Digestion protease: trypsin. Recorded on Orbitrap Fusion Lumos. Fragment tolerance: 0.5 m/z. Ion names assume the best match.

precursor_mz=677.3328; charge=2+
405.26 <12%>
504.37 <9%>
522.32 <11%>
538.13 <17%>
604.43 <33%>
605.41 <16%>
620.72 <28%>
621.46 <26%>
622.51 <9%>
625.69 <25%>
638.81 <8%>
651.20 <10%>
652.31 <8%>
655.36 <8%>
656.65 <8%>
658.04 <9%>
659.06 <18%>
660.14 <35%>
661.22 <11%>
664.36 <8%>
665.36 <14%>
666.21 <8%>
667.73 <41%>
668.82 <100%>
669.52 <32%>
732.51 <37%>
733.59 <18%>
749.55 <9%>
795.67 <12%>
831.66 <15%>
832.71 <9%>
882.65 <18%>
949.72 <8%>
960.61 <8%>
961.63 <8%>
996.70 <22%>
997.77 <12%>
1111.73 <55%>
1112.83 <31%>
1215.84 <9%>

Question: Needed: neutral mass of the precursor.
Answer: By the relation M = (m/z − 1.00728) × 2, M is 1352.651 Da.

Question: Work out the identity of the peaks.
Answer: 405.26 y(3)+ | 504.37 y(4)+ | 667.73 y(5)+ | 795.67 y(6)+ | 882.65 y(7)+ | 996.70 y(8)+ | 1111.73 y(9)+ | 620.72 y(10)++ | 949.72 b(8)+ | 668.82 p-H2O++ | 997.77 y(8)+ 13C | 1112.83 y(9)+ 13C

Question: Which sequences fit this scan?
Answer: NKDNSQYVVMR
Confidence in the match: 99%
Not ruled out: none close

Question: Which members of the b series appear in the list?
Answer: b8.

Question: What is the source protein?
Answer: 20 kDa chaperonin, chloroplastic (SELMODRAFT_147159, D8RH41), residues 251 to 261 (shared; other genes: 1).

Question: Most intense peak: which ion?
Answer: m/z 668.82: p-H2O++, the whole peptide after loss of water.